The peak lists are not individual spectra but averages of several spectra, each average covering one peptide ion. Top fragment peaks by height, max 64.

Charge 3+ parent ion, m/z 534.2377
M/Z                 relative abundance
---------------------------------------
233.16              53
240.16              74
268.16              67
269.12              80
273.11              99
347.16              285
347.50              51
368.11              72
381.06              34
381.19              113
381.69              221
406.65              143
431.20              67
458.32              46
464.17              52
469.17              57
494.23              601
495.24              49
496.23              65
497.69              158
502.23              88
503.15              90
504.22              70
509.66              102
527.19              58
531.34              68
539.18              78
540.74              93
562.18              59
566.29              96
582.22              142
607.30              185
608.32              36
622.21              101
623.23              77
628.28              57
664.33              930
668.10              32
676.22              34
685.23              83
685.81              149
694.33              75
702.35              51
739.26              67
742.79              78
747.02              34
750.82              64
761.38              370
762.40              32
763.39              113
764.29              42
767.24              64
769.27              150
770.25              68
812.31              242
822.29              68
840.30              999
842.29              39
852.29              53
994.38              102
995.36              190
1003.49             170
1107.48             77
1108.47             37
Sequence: TEDDHGGGAPGLFGDR
Match probability: 0.99
PTMs: none
Intensity explained: 62%
Stretches of unproven order: T1-E2, D4-H5, G14-R16
What each peak is:
int. PGL: 268.16
y2-NH3: 273.11
y3: 347.16
y7^2+: 381.19
b10^2+: 469.17
y4: 494.23
y4 13C: 495.24
b11^2+: 497.69
y11^2+: 502.23
y5: 607.30
y13^2+: 628.28
y6: 664.33
y14^2+: 685.81
y7: 761.38
b8: 769.27
a9: 812.31
b9-H2O: 822.29
b9: 840.30
b11: 994.38
y11: 1003.49
b12: 1107.48
b12 13C: 1108.47

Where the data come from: The sample under study is from Zea mays. Fragmentation mode: CID.